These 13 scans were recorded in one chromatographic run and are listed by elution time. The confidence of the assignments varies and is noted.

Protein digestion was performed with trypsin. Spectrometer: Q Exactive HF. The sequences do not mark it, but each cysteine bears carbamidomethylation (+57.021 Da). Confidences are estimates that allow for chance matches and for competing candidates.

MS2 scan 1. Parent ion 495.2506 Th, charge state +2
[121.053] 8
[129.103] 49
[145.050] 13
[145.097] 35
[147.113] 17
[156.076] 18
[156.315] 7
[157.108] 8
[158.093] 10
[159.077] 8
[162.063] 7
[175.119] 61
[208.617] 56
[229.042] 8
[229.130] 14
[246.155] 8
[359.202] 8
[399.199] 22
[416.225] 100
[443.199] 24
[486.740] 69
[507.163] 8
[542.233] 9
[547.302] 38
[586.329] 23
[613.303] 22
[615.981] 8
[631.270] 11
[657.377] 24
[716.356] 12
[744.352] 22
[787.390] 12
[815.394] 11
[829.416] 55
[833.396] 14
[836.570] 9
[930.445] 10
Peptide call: RGNDAVMAR [highly likely, 90%]
Fragment ions:
157.108,y1-H2O
158.093,y1-NH3
175.119,y1
229.130,y2-NH3
246.155,y2
443.199,b4
486.740,precursor-NH3^2+
547.302,y5
613.303,b6
744.352,b7
787.390,a8
815.394,b8
833.396,y8

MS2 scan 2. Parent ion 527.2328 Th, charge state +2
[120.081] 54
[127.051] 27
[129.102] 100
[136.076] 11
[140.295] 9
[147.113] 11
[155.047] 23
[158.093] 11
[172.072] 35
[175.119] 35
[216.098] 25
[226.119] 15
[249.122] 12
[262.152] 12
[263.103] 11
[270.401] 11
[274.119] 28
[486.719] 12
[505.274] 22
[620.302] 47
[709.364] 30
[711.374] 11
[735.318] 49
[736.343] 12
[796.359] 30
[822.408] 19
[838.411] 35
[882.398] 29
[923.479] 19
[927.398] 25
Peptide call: GNFDDQTTR [highly likely, 95%]
Fragment ions:
120.081,immonium F
155.047,b2-NH3
158.093,y1-NH3
172.072,b2
175.119,y1
505.274,y4
620.302,y5
882.398,y7

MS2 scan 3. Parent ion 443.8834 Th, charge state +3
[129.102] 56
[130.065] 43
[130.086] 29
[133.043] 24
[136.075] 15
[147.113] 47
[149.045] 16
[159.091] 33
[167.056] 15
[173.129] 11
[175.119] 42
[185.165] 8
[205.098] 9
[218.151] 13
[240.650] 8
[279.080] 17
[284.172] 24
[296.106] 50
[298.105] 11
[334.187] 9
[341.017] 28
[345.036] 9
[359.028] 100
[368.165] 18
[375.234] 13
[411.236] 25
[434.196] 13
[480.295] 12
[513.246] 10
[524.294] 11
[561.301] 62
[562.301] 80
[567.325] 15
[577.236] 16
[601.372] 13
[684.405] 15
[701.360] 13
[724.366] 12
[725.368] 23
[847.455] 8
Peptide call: SGRM[+15.9949]EWSPVHK [highly likely, 90%]
Fragment ions:
129.102,y1-H2O
130.086,y1-NH3
147.113,y1
159.091,immonium W
240.650,y4^2+
284.172,y2
480.295,y4
567.325,y5
577.236,b5

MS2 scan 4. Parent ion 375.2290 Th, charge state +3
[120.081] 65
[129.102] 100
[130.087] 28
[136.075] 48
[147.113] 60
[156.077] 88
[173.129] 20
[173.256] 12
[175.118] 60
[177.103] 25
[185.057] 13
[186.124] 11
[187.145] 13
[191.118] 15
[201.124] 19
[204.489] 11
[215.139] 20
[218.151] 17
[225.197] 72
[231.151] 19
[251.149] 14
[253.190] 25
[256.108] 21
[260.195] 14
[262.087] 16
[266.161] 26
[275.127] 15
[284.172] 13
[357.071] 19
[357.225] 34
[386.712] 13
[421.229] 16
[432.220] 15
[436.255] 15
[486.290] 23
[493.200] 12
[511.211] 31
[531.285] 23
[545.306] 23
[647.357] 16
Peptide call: no confident match

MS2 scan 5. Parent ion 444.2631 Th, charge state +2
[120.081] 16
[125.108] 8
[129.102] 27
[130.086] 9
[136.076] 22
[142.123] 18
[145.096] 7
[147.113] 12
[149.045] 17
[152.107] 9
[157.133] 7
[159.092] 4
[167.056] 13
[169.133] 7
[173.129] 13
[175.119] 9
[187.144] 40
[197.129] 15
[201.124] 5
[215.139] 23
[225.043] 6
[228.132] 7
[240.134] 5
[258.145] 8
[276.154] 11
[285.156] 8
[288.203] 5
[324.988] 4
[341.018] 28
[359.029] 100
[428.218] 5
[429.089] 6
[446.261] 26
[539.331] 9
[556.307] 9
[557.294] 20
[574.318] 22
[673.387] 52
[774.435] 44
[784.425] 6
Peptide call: ITVQGLEK [almost certain, 98%]
Fragment ions:
129.102,y1-H2O
130.086,y1-NH3
147.113,y1
173.129,int. TV-CO
187.144,a2
197.129,b2-H2O
201.124,int. TV
215.139,b2
228.132,int. VQ
258.145,y2-H2O
276.154,y2
285.156,int. VQG
446.261,y4
556.307,y5-H2O
557.294,y5-NH3
574.318,y5
673.387,y6
774.435,y7

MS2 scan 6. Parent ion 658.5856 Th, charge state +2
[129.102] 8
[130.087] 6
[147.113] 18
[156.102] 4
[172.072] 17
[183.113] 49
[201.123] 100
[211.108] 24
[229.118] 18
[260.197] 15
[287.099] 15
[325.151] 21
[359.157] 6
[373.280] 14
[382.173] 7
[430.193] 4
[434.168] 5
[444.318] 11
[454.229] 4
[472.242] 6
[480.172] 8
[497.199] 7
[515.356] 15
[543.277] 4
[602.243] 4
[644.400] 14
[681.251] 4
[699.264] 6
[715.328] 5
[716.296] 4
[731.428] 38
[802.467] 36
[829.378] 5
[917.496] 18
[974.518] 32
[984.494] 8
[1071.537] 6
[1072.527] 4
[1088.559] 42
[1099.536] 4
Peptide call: no confident match
Part of the spectrum fits: EVNGDASEAALLK (2+, m/z 658.84): y1 147.113, b2 229.118, y2 260.197, y3 373.280, y4 444.318, y5 515.356, y6 644.400, y7 731.428, y8 802.467, y9 917.496, y10 974.518, y11 1088.559

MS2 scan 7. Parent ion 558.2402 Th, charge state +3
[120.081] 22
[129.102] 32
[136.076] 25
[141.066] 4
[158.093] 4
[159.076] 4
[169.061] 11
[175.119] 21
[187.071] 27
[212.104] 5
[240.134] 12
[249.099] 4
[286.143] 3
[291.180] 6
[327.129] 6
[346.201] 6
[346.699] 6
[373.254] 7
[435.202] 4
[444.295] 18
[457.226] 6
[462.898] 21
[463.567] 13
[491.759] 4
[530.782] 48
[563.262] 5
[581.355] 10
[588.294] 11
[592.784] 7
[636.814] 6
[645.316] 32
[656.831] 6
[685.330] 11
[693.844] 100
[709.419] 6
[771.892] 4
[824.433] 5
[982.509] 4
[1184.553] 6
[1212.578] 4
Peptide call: unknown

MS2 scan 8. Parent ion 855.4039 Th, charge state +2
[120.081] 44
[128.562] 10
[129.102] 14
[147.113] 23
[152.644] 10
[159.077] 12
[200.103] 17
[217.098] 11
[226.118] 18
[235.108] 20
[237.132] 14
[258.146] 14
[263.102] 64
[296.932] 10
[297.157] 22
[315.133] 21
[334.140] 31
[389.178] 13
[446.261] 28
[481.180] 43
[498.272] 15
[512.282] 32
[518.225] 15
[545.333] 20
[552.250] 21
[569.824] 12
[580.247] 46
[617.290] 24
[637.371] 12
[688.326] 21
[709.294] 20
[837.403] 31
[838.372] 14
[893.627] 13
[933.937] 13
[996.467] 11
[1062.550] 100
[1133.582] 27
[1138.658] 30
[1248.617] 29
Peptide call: not identified

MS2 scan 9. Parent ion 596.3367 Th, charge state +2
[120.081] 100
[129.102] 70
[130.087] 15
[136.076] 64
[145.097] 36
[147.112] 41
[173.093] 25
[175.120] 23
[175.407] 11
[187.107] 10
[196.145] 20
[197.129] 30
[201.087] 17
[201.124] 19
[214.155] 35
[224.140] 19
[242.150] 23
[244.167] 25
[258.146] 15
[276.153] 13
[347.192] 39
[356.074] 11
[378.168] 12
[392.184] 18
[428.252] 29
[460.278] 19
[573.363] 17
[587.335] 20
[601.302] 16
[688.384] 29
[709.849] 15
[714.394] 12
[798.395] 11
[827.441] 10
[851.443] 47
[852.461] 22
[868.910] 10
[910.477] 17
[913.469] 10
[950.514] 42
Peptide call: QLVYDLIAEK [almost certain, 99%]
Fragment ions:
129.102,y1-H2O
130.087,y1-NH3
136.076,immonium Y
147.112,y1
173.093,int. AE-CO
201.087,int. AE
214.155,a2
224.140,b2-H2O
242.150,b2
258.146,y2-H2O
276.153,y2
347.192,y3
460.278,y4
573.363,y5
587.335,precursor-H2O^2+
601.302,b5-H2O
688.384,y6
714.394,b6-H2O
851.443,y7
950.514,y8

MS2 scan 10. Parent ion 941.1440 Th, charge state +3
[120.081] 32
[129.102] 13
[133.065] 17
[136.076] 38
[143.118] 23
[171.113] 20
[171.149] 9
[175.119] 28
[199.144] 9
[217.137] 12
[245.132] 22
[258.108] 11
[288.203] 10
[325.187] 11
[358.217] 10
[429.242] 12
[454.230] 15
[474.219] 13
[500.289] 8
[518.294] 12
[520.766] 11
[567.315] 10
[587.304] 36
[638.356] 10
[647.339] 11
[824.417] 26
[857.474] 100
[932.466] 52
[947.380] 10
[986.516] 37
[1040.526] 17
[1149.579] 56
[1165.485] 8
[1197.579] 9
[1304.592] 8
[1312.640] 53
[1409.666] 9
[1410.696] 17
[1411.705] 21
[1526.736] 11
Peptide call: no peptide assigned

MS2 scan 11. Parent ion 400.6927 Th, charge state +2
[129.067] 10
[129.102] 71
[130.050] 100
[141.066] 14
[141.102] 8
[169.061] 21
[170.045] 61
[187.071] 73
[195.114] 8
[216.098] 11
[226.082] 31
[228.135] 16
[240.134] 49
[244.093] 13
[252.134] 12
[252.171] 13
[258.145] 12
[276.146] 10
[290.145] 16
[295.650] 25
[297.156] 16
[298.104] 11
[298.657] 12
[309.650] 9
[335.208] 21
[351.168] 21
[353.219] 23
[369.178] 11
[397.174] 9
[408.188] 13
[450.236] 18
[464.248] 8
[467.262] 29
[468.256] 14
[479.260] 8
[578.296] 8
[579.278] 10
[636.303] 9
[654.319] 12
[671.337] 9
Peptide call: ENEPSPK [about even, 40%]
Fragment ions:
129.102,y1-H2O
216.098,a2
226.082,b2-H2O
244.093,b2
654.319,y6-NH3
671.337,y6

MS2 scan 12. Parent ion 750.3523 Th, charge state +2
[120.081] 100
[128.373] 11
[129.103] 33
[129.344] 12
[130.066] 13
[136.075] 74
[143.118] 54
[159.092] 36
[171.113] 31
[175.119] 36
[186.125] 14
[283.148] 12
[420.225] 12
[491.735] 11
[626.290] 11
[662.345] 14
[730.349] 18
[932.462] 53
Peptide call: unknown

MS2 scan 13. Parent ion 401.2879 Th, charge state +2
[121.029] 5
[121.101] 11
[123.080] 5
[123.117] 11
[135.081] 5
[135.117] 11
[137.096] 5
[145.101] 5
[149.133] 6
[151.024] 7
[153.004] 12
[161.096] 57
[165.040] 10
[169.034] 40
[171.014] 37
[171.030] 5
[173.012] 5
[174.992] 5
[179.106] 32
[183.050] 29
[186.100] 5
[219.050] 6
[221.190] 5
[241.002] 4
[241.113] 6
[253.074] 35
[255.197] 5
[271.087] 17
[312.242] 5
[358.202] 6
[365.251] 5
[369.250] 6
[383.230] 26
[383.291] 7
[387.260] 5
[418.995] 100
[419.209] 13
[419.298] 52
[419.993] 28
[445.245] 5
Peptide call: unknown